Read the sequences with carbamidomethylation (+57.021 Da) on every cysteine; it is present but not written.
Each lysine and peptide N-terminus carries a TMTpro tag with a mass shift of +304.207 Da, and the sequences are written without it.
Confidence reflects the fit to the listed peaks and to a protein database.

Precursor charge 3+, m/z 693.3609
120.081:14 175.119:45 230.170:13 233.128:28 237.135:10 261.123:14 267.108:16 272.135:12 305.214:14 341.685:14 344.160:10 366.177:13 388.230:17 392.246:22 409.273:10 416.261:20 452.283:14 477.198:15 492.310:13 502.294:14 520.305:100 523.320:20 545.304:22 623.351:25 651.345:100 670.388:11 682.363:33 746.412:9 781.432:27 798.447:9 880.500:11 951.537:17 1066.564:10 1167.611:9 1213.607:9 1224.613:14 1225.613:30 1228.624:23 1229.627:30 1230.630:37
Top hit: SQMPYTDAVVHEIQR
Assignment confidence: secure, 99%
Modifications: only the fixed ones
Bonds covered: 12 of 14
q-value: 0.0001
Protein match: Cytochrome P450 2C11 (Cyp2c11, P08683)
Precursor neutral mass: 2077.061 Da
Residues the ladder does not order: P4-Y5, I13-Q14
Labelled peaks:
mz,ion
651.345,b3
520.305,b2
175.119,y1
682.363,y5
233.128,int(PY-28)
781.432,y6
623.351,a3
392.246,b1
545.304,y4
416.261,y3
951.537,y8
267.108,int(HE)
477.198,int(PYTD)
502.294,b2-18
305.214,whole tag
261.123,int(PY)
341.685,y5^2+
366.177,int(VHE)
492.310,a2
880.500,y7
237.135,int(VH)
1066.564,y9
1167.611,y10

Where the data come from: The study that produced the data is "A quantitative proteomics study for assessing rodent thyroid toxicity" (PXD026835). Species sampled: Rattus norvegicus. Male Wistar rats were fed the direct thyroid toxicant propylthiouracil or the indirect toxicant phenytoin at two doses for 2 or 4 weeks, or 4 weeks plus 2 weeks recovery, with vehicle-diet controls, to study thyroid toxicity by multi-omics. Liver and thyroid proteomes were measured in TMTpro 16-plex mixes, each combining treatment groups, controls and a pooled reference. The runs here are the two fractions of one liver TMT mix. Conditions of this sample: strain: Wistar (RjHan:WI), male; material: liver; fraction: 2. Digestion enzyme: trypsin. MS/MS on Q Exactive HF, fragmentation by HCD.